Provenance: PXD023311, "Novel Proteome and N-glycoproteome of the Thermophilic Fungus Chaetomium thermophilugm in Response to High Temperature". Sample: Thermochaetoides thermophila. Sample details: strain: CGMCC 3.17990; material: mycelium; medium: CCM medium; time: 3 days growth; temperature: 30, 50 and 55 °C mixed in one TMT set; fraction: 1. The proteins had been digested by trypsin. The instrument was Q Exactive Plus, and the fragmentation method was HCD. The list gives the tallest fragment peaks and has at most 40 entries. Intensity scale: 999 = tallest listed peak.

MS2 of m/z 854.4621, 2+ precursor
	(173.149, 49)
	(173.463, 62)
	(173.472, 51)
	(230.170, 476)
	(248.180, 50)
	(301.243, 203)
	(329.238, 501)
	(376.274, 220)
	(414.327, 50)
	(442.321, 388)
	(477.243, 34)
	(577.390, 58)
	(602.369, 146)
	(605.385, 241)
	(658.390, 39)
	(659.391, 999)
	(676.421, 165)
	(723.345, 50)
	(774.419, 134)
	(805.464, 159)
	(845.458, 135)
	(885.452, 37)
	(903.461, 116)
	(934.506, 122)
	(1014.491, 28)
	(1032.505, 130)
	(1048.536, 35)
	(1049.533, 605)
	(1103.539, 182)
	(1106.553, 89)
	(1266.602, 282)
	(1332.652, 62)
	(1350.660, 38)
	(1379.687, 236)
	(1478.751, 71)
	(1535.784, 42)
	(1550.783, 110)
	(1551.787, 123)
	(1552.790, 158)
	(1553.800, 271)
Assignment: [+229.1629]-VIYAEEDGPEK[+229.1629]
Match probability: 0.99
Could also be: none in contention
Theoretical neutral mass: 1706.9133 Da
Error: -2.1 ppm
Explained intensity: 83%
Bond coverage: 9 of 10
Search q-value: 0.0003
Source protein: Endonuclease (CTHT_0069470, G0SHB9)
Measured neutral mass: 1706.910 Da
Order taken from the database: P9-E10
Fragment assignments: y(1)+ 376.27, y(3)+ 602.37, y(4)+ 659.39, y(5)+ 774.42, y(6)+ 903.46, y(7)+ 1032.51, y(8)+ 1103.54, y(9)+ 1266.60, y(10)+ 1379.69, b(1)+ 329.24, b(2)+ 442.32, b(3)+ 605.39, b(4)+ 676.42, b(5)+ 805.46, b(6)+ 934.51, b(7)+ 1049.53, b(8)+ 1106.55, b(10)+ 1332.65, y(6)-H2O+ 885.45, y(7)-H2O+ 1014.49, a(1)+ 301.24, a(2)+ 414.33, a(3)+ 577.39, prec-H2O++ 845.46, tag ion 230.17